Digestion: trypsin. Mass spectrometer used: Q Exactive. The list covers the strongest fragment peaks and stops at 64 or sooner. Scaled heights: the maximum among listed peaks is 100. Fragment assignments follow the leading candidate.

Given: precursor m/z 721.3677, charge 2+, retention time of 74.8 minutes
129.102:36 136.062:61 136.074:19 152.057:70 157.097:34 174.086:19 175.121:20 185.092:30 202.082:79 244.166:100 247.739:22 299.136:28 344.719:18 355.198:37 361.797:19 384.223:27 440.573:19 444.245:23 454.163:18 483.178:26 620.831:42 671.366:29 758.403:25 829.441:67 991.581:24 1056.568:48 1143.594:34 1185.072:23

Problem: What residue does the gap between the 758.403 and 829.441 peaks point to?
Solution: The residue matching the gap of 71.038 is alanine (A), residue mass 71.037.

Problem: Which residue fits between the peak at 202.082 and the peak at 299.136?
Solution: gap=97.054; residue=proline (P); residue mass=97.053

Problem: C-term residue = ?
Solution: Lysine, i.e. K.

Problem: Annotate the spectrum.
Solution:
y_1-H2O+ 129.102
int PS-CO 157.097
a_2+ 174.086
int PS 185.092
b_2+ 202.082
y_2+ 244.166
b_3+ 299.136
y_3-H2O+ 355.198
y_4+ 444.245
b_6-NH3+ 483.178
y_14++ 620.831
y_7+ 671.366
y_8+ 758.403
y_9+ 829.441
y_12+ 1056.568
y_13+ 1143.594

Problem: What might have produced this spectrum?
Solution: SNPSGGLASGGLAEPK [0.99]